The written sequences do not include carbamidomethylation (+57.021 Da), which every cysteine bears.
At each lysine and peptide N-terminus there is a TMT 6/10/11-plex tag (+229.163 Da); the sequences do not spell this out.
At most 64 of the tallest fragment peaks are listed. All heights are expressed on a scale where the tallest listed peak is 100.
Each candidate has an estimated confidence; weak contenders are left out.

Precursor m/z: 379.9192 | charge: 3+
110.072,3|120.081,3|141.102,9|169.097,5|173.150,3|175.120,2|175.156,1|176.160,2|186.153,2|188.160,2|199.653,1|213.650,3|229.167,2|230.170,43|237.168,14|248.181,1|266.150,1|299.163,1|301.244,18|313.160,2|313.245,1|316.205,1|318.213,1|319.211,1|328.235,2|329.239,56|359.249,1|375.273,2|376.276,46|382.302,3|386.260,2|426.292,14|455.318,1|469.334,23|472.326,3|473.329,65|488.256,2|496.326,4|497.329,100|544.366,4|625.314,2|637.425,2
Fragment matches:
376.28 y1 +K
473.33 y2 +P
237.17 y2 2+
544.37 y3 +A
329.24 b1 +V
426.29 b2 +P
497.33 b3 +A
359.25 y1-NH3
455.32 y2-H2O
301.24 a1
469.33 a3
141.10 int(PA-CO)
169.10 int(PA)
266.15 int(PAP)
230.17 whole tag
Peptide call: VPAPAPK, 99%
Modified residues: only the fixed ones | Chemical formula: C48[13C]8H94N10[15N]2O12 | Mass error: +3.0 ppm | Bonds covered: 6 of 6 | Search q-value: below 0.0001 | Protein's organism: Mus musculus | Measured neutral mass: 1136.736 Da | Order not shown by the fragments: none

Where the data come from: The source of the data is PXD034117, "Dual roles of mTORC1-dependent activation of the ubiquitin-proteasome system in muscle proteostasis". The sample was prepared from Mus musculus. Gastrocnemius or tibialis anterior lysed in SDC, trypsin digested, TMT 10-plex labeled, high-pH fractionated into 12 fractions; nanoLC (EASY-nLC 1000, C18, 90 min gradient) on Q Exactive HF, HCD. Conditions of this sample: material: skeletal muscle. Proteins were subjected to digestion with trypsin. Data were collected on Q Exactive HF.